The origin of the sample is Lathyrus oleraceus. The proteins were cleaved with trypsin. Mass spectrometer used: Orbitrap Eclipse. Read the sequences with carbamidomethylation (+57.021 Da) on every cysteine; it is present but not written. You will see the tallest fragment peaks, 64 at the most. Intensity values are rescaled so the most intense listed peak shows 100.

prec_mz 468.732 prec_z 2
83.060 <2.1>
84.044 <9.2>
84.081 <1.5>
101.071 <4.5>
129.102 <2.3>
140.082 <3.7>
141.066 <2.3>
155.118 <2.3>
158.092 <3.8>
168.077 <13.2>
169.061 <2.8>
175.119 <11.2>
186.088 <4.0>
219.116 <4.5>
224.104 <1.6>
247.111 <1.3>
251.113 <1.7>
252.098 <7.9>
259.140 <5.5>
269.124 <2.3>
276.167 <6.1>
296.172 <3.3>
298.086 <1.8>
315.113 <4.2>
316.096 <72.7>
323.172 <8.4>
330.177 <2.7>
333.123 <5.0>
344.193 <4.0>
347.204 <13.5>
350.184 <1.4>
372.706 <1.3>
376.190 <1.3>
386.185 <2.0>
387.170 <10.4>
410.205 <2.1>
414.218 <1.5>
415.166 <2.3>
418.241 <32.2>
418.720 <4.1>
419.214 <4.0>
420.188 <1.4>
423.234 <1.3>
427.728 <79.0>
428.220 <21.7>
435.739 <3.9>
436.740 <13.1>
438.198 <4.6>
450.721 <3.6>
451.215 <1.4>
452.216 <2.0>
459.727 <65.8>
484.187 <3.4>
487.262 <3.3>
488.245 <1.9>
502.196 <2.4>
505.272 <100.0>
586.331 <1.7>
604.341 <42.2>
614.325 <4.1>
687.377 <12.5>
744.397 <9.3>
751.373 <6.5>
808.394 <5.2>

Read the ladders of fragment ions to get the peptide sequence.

The precursor appears at m/z 468.732 with charge 2+; its neutral mass is 935.449 Da.

Stepping through the y ions from the C-terminus, beginning from water plus a proton (19.018):
y1 175.119: +156.101 = R
y2 276.167: +101.048 = T
y3 347.204: +71.037 = A
y4 418.241: +71.037 = A
y5 505.272: +87.031 = S
y6 604.341: +99.069 = V
y7 751.373: +147.032 = M(+15.99)
y8 808.394: +57.021 = G
From the end of the y ladder to the whole peptide (MH+): 128.06 = Q

b fragments, read from the N-terminus, starting with one proton (1.007):
b2 186.088: +185.081 = a mass that would fit A + N, or G + Q
b3 333.123: +147.035 = M(+15.99)

Peptide: QGM(+15.99)VSAATR | calculated mass: 935.449 Da.

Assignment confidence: near certain
Fragment matches:
mz,ion
84.044,imm. Q-NH3
101.071,a1
158.092,a2
168.077,b2-H2O
169.061,b2-NH3
175.119,y1
186.088,b2
219.116,int M(+15.99)V-CO
247.111,int M(+15.99)V
259.140,y2-NH3
269.124,b3-CH4SO
276.167,y2
315.113,b3-H2O
316.096,b3-NH3
330.177,y3-NH3
333.123,b3
344.193,y7-CH4SO++
347.204,y3
376.190,y7++
415.166,b4-NH3
418.241,y4
459.727,p-H2O++
487.262,y5-H2O
488.245,y5-NH3
502.196,b5-NH3
505.272,y5
586.331,y6-H2O
604.341,y6
687.377,y7-CH4SO
744.397,y8-CH4SO
751.373,y7
808.394,y8